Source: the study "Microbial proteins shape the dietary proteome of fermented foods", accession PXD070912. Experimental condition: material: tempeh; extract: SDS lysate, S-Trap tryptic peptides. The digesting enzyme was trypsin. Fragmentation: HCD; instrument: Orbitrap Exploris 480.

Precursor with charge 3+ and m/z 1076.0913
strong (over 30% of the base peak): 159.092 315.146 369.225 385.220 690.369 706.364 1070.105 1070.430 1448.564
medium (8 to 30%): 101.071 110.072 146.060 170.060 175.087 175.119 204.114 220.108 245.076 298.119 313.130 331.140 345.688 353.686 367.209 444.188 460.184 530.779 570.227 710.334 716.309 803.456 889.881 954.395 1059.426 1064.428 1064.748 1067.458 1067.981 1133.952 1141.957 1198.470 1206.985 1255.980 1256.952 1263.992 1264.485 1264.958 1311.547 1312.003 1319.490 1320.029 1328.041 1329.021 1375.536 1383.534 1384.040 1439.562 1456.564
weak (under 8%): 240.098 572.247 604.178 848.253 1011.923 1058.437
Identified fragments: none made
Best candidate: not identified